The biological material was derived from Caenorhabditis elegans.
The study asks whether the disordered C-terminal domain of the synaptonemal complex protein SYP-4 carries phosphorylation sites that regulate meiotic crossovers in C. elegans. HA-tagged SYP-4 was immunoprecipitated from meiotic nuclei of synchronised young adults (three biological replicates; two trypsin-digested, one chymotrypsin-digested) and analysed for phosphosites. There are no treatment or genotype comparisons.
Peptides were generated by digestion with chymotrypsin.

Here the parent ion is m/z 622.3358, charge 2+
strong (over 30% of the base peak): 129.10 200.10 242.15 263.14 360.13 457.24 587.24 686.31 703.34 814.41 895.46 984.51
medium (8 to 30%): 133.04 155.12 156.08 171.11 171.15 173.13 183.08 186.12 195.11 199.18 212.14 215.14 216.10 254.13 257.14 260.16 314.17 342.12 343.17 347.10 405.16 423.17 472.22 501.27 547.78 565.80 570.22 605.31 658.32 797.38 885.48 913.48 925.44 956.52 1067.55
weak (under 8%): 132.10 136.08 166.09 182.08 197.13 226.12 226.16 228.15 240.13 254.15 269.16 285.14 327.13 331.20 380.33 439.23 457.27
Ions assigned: 587.24 (b5), 686.31 (b6), 814.41 (b7), 895.46 (b8-H2O), 984.51 (b9), 200.10 (int AQ), 242.15 (y2-H2O), 457.24 (b8²⁺), 885.48 (a8), 913.48 (b8), 343.17 (b3), 956.52 (a9), 171.11 (int VA), 797.38 (b7-NH3), 260.16 (y2), 314.17 (y3-NH3), 472.22 (b4), 570.22 (b5-NH3), 658.32 (a6), 547.78 (b10-H2O²⁺), 228.15 (b2), 132.10 (y1), 331.20 (y3)
Plausible peptides:
- RADEDVKVAQL | 0.99
Error: +0.2 ppm
Intensity explained: 51%
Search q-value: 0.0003
From protein: Laminin-like protein lam-2 (lam-2, Q18823)
Position in protein: 1586-1596
Species: Caenorhabditis elegans
Order not fixed by the main ion series: R1-A2